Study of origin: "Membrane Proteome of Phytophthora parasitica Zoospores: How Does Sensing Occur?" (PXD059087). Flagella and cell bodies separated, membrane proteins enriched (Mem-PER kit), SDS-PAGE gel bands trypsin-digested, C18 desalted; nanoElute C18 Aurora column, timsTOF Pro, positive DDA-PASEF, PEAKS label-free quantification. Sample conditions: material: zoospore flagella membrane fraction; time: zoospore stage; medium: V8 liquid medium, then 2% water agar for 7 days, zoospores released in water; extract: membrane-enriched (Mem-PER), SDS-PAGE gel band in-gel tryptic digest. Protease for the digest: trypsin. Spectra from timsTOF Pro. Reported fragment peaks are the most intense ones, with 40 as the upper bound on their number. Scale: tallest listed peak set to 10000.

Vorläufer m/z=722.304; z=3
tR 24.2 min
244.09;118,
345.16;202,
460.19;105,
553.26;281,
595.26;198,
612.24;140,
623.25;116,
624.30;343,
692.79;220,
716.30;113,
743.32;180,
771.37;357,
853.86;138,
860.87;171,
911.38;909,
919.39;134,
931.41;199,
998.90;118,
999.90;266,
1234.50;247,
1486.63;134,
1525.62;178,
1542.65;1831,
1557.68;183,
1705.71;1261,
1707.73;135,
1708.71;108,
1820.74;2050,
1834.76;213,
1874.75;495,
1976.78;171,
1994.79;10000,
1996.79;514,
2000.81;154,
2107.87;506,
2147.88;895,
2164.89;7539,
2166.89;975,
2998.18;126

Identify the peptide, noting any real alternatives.
#1 GLC(+71.04)DYGTGHC(+57.02)VC(+57.02)FAGYEGK, high

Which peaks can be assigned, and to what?
1994.79 y17
2164.89 prec
1820.74 y16
1542.65 y14
1705.71 y15
2107.87 y18
771.37 y7
624.30 y6
553.26 y5
1234.50 b11
692.79 y12 2+
345.16 b3
931.41 y8
595.26 a5
743.32 y13 2+
1525.62 y14-NH3
1976.78 y17-H2O
623.25 b5
716.30 prec-H2O 3+
460.19 b4

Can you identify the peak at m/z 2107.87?
Ion y18 is the peak at m/z 2107.87: the last 18 residues (LCDYGTGHCVCFAGYEGK), charge 1+.

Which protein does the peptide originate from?
Mitochondrial Carrier (MC) Family (AM587_10004664, W2LUN1), residues 98 to 116.